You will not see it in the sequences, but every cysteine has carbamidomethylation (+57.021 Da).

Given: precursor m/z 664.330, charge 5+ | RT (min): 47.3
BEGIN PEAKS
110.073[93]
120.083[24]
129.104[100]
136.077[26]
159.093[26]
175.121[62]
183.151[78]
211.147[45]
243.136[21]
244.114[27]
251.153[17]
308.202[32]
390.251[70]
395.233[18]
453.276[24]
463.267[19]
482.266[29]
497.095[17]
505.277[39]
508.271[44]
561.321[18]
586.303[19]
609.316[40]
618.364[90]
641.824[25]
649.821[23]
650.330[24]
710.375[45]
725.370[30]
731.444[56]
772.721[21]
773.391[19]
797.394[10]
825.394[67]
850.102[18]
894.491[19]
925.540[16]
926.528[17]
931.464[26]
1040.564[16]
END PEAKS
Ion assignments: 110.073 (imm. H) | 175.121 (y1) | 308.202 (int. PPL) | 390.251 (y3) | 395.233 (int. PPLS) | 453.276 (int. PILE) | 463.267 (y8(2+)) | 482.266 (int. PPLSS) | 505.277 (y4) | 586.303 (y10(2+)) | 618.364 (y5) | 641.824 (y11-NH3(2+)) | 650.330 (y11(2+)) | 731.444 (y6) | 925.540 (y8) | 1040.564 (y9)
Top candidate: CKPPLSSPILELHSEDTLQMDGHILDSKR with an M+1 precursor
Posterior probability: 80%
Competing matches: CKPPLSSPILELHSEDTLQ[Deamidated]MDGHILDSKR - 5%
Deamidation and a 13C precursor both add about 1 Da.
Taxon: Homo sapiens | Neutral mass: 3316.614 Da (M+1 peak)

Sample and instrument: The sample was obtained from Homo sapiens. For digestion, trypsin was used. Peptide fragmentation: HCD.